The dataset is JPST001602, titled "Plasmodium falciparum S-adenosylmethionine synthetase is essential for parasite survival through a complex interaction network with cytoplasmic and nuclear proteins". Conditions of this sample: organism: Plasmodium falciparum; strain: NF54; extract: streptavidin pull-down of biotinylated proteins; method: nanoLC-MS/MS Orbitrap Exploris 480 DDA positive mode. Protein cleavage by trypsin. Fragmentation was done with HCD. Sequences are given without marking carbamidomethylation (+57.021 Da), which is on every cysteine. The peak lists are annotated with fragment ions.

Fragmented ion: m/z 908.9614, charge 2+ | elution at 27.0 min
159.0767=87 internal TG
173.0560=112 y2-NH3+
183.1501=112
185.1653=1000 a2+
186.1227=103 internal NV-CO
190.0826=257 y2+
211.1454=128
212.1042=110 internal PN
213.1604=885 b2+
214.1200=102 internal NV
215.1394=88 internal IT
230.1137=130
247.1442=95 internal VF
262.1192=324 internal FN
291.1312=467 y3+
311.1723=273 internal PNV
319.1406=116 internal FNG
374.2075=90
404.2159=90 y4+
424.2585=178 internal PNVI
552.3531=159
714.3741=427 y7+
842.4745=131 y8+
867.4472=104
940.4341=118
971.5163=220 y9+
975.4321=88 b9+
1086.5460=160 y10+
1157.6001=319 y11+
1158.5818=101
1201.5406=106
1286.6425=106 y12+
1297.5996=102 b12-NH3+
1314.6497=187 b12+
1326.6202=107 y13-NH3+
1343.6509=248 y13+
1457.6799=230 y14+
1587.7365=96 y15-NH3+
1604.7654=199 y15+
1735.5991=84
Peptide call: IVFNGEADEKPNVITGN (confidence 99%)
Modified residues: none
Molecular formula: C79H125N21O28
Precursor error: +4.4 ppm
Intensity explained: 86%
Bonds covered: 13 of 16
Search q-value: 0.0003
Order taken from the database: I1-V2, P11-N12, G16-N17